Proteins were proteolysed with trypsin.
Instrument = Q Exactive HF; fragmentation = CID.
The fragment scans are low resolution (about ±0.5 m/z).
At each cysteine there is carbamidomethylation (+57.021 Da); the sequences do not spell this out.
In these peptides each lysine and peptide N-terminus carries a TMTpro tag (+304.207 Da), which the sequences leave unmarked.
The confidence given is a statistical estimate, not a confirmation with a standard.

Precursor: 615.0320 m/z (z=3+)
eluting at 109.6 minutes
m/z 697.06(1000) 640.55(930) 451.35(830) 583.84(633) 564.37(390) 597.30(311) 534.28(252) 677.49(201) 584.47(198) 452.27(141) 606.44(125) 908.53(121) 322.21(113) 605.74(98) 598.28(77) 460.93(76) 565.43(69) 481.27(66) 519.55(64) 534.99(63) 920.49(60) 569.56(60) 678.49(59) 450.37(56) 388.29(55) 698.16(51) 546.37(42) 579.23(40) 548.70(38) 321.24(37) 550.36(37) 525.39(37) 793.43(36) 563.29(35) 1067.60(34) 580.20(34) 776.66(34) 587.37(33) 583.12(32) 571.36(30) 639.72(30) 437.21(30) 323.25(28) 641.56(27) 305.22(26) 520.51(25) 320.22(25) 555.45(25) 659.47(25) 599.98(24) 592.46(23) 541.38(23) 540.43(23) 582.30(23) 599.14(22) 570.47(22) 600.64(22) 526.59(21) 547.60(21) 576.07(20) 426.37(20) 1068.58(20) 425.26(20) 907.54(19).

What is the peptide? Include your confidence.
* TAAENEFVLLK (0.99)

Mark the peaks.
451.35 y1; 452.27 y1 iso1; 534.28 b7++; 546.37 y2-H2O; 564.37 y2; 565.43 y2 iso1; 583.84 y7++ or b8++; 640.55 b9++; 677.49 y3; 678.49 y3 iso1; 697.06 b10++; 776.66 y4; 920.49 b6; 1067.60 b7; 1068.58 b7 iso1

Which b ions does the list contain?
b6, b7, b9 and b10.

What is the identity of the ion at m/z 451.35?
The peak at m/z 451.35 belongs to y1, i.e. the last residue (K), charge 1+.